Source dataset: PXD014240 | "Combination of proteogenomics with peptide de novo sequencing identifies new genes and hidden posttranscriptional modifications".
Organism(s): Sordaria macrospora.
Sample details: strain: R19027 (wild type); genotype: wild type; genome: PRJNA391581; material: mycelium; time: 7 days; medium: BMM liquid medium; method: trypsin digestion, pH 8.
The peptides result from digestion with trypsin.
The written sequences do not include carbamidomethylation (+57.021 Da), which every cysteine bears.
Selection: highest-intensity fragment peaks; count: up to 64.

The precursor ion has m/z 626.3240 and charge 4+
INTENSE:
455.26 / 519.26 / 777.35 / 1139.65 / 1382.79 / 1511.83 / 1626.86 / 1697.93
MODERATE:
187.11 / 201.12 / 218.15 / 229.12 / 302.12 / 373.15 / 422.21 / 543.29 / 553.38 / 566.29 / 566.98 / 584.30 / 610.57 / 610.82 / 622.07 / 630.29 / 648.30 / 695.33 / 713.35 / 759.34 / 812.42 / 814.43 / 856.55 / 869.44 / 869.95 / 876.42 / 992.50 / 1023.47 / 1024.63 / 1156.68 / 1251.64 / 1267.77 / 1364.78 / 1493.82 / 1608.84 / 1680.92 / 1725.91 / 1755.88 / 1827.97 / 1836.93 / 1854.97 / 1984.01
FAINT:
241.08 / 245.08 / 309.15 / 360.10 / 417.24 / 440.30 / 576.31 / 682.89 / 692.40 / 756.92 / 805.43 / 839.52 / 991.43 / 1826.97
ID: RLGLLFRPADKDEDVEEPGM[Oxidation]AK
Certainty: 99%
Modified residues: oxidation on M20
Calculated mass: 2501.2584 Da
Share of listed intensity explained: 84%
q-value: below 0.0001
What each peak is: y2 = 218.15, y4 = 422.21, y5 = 519.26, y6 = 648.30, y7 = 777.35, y8 = 876.42, y9 = 991.43, b4 = 440.30, b5 = 553.38, b7 = 856.55, b9 = 1024.63, b10 = 1139.65, b11 = 1267.77, b12 = 1382.79, b13 = 1511.83, b14 = 1626.86, b15 = 1725.91, b16 = 1854.97, b17 = 1984.01, b17 2+ = 992.50, y2-NH3 = 201.12, y5-CH4SO = 455.26, y6-CH4SO = 584.30, y6-H2O = 630.29, y7-CH4SO = 713.35, y7-H2O = 759.34, y18-NH3 2+ = 1023.47, b7-NH3 = 839.52, b12-H2O = 1364.78, b12-H2O 2+ = 682.89, b13-H2O = 1493.82, b14-H2O = 1608.84, b14-NH3 2+ = 805.43, b16-H2O = 1836.93, a15 = 1697.93, a16 = 1826.97, p-NH3 4+ = 622.07, p 2+ = 1251.64, internal VE = 229.12, internal DE = 245.08, internal PGM[Oxidation] = 302.12, internal DED = 360.10, internal PGM[Oxidation]A = 373.15, a16 iso1 = 1827.97